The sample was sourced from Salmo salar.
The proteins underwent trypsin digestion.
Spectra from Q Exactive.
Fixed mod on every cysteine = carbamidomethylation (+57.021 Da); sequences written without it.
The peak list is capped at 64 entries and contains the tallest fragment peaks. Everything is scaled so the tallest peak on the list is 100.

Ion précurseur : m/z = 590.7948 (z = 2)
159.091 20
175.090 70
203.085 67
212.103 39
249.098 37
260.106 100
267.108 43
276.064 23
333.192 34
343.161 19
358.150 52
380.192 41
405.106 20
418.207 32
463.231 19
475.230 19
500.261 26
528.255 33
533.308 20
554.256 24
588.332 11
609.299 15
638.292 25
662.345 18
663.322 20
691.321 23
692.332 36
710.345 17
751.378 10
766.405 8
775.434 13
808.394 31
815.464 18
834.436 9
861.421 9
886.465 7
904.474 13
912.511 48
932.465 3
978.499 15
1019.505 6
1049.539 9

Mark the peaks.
[(418.207, "y3+ +HYV"), (475.230, "y4+ +G"), (638.292, "y5+ +Y"), (751.378, "y6+ +L"), (808.394, "y7+ +G"), (978.499, "y9+ +GL"), (1049.539, "y10+ +A"), (203.085, "b2+ +MA"), (260.106, "b3+ +G"), (175.090, "a2+"), (358.150, "int. YGH")]

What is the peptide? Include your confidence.
MAGLGLYGHYV
Certainty: 99%

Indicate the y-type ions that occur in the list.
y3, y4, y5, y6, y7, y9 and y10.

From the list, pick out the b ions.
b2 and b3.

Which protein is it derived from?
Apolipoprotein A-II (LOC106605687, A0A1S3RYP1), residues 148 to 158; the same sequence is also encoded elsewhere (other genes: 1).